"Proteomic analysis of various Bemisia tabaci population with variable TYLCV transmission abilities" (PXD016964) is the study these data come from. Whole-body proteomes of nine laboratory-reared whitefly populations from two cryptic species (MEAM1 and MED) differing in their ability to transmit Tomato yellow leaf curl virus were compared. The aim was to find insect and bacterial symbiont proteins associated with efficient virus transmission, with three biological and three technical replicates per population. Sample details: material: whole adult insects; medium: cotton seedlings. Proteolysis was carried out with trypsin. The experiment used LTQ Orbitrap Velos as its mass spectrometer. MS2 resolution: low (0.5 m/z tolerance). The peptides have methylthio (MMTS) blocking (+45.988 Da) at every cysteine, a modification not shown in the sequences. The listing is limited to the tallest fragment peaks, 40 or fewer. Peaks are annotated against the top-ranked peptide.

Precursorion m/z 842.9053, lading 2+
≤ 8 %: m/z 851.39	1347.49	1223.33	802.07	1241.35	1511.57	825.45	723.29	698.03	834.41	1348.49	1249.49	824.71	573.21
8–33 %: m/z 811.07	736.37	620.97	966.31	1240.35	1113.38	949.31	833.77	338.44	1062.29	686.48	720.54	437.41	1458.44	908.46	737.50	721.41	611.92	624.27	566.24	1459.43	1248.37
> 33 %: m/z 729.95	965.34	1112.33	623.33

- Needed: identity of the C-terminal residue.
  Arginine, symbol R.

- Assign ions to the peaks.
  {"437.41": "y3", "566.24": "y4", "623.33": "y5", "736.37": "y6", "851.39": "y7", "908.46": "y8", "965.34": "y9", "1112.33": "y10", "1240.35": "y11", "620.97": "y11++", "686.48": "y12++", "1458.44": "y13", "729.95": "y13++", "573.21": "b5", "720.54": "b6", "949.31": "b9", "1062.29": "b10", "1248.37": "b12", "1347.49": "b13", "1223.33": "y11-NH3", "611.92": "y11-H2O++", "833.77": "prec-H2O++", "624.27": "y5 13C", "737.50": "y6 13C", "966.31": "y9 13C", "1113.38": "y10 13C", "1241.35": "y11 13C", "1249.49": "b12 13C", "1348.49": "b13 13C", "1459.43": "y13 13C"}

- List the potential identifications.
  LISMQM[Oxidation]GGDLGEVYR
Confidence in the match: near certain
Other candidates: none

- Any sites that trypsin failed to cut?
  No site was missed.

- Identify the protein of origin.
  arginine kinase (BEMITA_LOCUS9986, A0A9P0CE32), residues 430 to 444; the same sequence is also encoded elsewhere (other genes: 1).

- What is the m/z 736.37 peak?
  Peak m/z 736.37 -> y6: the last 6 residues (LGEVYR), charge 1+.